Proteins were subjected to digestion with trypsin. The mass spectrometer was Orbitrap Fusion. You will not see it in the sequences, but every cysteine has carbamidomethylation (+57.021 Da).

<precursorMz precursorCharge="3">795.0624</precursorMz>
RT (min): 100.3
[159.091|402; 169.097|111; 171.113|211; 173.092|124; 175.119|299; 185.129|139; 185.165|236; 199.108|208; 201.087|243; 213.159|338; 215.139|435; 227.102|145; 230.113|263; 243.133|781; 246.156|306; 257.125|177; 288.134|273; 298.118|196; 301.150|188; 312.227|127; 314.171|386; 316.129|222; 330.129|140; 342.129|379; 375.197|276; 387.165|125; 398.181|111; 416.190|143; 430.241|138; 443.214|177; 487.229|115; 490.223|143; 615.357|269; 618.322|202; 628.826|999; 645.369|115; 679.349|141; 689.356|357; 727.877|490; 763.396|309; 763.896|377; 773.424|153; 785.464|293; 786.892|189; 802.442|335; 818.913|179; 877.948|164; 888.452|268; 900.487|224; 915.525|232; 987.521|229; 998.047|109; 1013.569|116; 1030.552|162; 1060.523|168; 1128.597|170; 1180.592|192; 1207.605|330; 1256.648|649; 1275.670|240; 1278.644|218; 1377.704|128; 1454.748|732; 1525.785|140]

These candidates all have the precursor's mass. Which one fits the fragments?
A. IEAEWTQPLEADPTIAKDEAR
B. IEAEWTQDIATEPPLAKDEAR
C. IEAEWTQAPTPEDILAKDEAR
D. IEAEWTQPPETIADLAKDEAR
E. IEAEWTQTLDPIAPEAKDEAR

Best fit: C
Matched b and y fragment ions: 13 for A, 13 for B, 20 for C, 13 for D and 12 for E.

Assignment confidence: 99%
Ions assigned: 159.091 [imm(W)], 169.097 [int. AP], 171.113 [int. PT-CO], 173.092 [int. EA-CO], 175.119 [y1], 185.129 [int. LA], 199.108 [int. PT], 201.087 [int. EA], 215.139 [a2], 227.102 [int. PE], 230.113 [int. TQ], 243.133 [b2], 246.156 [y2], 288.134 [int. WT], 298.118 [int. EW-H2O], 301.150 [y5-NH3²⁺], 314.171 [b3], 316.129 [int. EW], 330.129 [int. EAE], 342.129 [int. PED], 375.197 [y3], 387.165 [int. AEW], 398.181 [int. WTQ-H2O], 416.190 [int. WTQ], 443.214 [b4], 487.229 [int. WTQA], 490.223 [y4], 618.322 [y5], 628.826 [y11²⁺], 679.349 [y12²⁺], 689.356 [y6], 727.877 [y13²⁺], 763.396 [y14²⁺], 763.896 [y14²⁺ iso1], 802.442 [y7], 818.913 [y15-NH3²⁺], 877.948 [y16²⁺], 915.525 [y8], 1030.552 [y9], 1256.648 [y11], 1454.748 [y13], 1525.785 [y14]